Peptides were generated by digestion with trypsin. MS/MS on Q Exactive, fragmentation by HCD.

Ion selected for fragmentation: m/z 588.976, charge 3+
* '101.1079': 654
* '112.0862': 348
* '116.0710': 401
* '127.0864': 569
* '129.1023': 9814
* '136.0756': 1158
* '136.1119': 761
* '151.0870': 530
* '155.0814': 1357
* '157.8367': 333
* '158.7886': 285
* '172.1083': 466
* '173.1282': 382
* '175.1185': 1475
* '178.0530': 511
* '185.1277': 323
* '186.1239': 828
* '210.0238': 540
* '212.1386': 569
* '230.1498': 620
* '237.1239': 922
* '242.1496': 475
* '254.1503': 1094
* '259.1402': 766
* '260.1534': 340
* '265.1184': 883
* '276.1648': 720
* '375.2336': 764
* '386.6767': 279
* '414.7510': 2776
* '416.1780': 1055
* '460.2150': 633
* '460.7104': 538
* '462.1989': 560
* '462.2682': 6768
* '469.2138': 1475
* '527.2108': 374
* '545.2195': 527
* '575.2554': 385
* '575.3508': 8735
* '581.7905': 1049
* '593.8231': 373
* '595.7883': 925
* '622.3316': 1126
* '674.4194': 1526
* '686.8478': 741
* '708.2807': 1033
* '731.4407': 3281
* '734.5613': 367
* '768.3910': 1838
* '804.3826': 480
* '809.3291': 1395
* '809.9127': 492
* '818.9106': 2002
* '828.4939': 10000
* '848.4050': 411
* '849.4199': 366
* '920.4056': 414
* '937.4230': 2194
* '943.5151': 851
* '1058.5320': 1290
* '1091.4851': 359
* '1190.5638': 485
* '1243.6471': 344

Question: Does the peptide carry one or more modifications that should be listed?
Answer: None.

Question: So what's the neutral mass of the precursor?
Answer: Neutral mass: 1763.906 Da; formula: (m/z − 1.00728) × 3.

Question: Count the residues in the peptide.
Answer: Its length is 16 residues.

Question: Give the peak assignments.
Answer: {"175.1185": "y1 +R", "276.1648": "y2 +T", "375.2336": "y3 +V", "462.2682": "y4 +S", "575.3508": "y5 +L", "674.4194": "y6 +V", "731.4407": "y7 +G", "828.4939": "y8 +P", "414.7510": "y8^2+", "943.5151": "y9 +D", "1058.5320": "y10 +D", "593.8231": "y11^2+ +K", "1243.6471": "y12 +G", "622.3316": "y12^2+", "686.8478": "y13^2+ +E", "768.3910": "y14^2+ +Y", "818.9106": "y15^2+ +T", "230.1498": "b2 +KT", "937.4230": "b8", "469.2138": "b8^2+", "1091.4851": "b10 +PG", "1190.5638": "b11 +V", "595.7883": "b11^2+", "259.1402": "y2-NH3", "809.9127": "y15-H2O^2+", "212.1386": "b2-H2O", "804.3826": "b7-H2O", "920.4056": "b8-NH3", "460.2150": "b8-H2O^2+", "460.7104": "b8-NH3^2+", "101.1079": "a1", "127.0864": "int PG-CO", "155.0814": "int PG", "186.1239": "int GK", "237.1239": "int TY-CO", "254.1503": "int PGV", "265.1184": "int TY", "416.1780": "int GKDD", "112.0862": "imm. R-NH3", "136.0756": "imm. Y"}

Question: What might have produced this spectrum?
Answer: KTYEGKDDPGVLSVTR (confidence 0.99)

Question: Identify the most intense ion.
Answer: m/z: 828.4939 | Ion: y8 | Description: the last 8 residues (PGVLSVTR), charge 1+

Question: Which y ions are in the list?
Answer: y1, y2, y3, y4, y5, y6, y7, y8, y9, y10, y11, y12, y13, y14 and y15.